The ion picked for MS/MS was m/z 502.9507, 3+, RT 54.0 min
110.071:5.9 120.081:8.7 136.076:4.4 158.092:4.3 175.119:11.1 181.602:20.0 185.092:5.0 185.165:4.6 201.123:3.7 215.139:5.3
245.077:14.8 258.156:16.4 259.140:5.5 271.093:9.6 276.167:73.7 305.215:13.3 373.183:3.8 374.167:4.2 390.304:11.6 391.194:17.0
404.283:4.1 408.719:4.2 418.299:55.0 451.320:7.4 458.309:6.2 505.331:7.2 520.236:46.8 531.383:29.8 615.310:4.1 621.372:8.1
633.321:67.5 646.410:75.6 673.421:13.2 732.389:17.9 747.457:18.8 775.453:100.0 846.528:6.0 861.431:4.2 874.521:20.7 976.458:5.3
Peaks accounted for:
- y1, 175.119
- y2, 276.167
- y3, 391.194
- y4, 520.236
- y5, 633.321
- y6, 732.389
- y7, 861.431
- y8, 976.458
- b1, 418.299
- b2, 531.383
- b3, 646.410
- b4, 775.453
- b5, 874.521
- y1-NH3, 158.092
- y2-H2O, 258.156
- y2-NH3, 259.140
- y3-H2O, 373.183
- y3-NH3, 374.167
- y5-H2O, 615.310
- a1, 390.304
- a4, 747.457
- a5, 846.528
- internal DE, 245.077
- whole tag, 305.215
Peptide matches: {"(tmtpro)-LIDEVIEDTR": 0.99}
Elemental formula: C59[13C]7H112N14[15N]2O23 | Bonds covered: 9 of 9 | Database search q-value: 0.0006 | Protein match: Myoferlin (Myof, Q69ZN7) | Location: 681-690 | Order not shown by the fragments: none

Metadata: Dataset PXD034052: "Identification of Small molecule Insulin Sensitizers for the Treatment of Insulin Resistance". Sample: Mus musculus. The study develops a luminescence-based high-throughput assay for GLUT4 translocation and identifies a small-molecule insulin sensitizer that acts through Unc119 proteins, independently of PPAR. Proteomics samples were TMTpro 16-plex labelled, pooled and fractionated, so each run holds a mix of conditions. Sample conditions: multiplex: pooled TMTpro-16plex channels of mixed experimental conditions. Proteolysis: trypsin. Note that the data were acquired on Orbitrap Eclipse with HCD fragmentation.